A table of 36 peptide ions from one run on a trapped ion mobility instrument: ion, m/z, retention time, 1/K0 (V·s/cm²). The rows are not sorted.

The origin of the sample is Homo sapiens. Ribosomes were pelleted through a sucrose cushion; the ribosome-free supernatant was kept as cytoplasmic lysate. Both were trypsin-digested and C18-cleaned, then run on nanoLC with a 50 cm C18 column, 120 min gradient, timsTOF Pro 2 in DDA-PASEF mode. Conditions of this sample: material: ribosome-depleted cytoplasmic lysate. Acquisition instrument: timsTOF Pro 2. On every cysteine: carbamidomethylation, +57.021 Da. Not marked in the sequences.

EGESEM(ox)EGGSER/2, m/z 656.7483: 8.9 min, 1/K0 0.885
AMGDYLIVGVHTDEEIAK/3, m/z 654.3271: 75.0 min, 1/K0 0.925
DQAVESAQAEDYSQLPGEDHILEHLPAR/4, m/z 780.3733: 74.4 min, 1/K0 0.970
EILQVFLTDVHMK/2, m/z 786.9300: 93.4 min, 1/K0 1.111
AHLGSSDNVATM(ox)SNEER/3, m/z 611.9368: 17.4 min, 1/K0 0.813
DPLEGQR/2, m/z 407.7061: 15.8 min, 1/K0 0.746
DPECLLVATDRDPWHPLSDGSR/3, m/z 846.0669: 78.2 min, 1/K0 0.986
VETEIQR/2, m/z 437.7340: 16.6 min, 1/K0 0.769
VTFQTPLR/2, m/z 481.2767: 53.5 min, 1/K0 0.807
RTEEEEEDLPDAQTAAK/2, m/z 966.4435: 28.4 min, 1/K0 1.108
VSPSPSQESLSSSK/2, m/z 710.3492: 23.9 min, 1/K0 0.967
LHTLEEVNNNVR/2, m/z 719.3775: 31.1 min, 1/K0 0.965
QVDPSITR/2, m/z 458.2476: 23.3 min, 1/K0 0.804
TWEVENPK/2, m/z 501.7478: 33.2 min, 1/K0 0.819
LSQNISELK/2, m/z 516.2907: 36.3 min, 1/K0 0.889
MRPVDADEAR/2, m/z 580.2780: 15.6 min, 1/K0 0.888
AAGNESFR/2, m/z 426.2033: 12.6 min, 1/K0 0.748
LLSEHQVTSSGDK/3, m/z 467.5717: 19.2 min, 1/K0 0.740
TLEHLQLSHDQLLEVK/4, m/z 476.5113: 61.9 min, 1/K0 0.811
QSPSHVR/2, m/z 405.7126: 4.5 min, 1/K0 0.741
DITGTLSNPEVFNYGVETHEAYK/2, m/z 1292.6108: 80.0 min, 1/K0 1.302
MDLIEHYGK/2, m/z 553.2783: 40.9 min, 1/K0 0.880
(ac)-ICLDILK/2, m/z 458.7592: 83.8 min, 1/K0 0.806
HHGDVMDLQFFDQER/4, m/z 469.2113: 70.0 min, 1/K0 0.787
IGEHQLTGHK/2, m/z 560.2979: 9.8 min, 1/K0 0.864
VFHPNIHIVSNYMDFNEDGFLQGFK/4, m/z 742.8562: 99.6 min, 1/K0 0.868
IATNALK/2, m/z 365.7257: 19.6 min, 1/K0 0.704
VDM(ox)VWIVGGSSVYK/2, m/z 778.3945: 75.2 min, 1/K0 1.030
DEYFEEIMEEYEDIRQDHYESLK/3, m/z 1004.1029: 100.9 min, 1/K0 1.079
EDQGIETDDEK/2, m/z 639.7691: 14.6 min, 1/K0 0.925
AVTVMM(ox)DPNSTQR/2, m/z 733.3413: 32.4 min, 1/K0 0.958
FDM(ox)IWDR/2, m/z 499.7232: 55.5 min, 1/K0 0.821
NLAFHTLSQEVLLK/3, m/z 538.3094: 75.7 min, 1/K0 0.819
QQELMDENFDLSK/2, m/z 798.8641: 65.2 min, 1/K0 1.012
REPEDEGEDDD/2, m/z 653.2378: 9.7 min, 1/K0 0.873
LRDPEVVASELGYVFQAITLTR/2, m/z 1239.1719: 104.8 min, 1/K0 1.325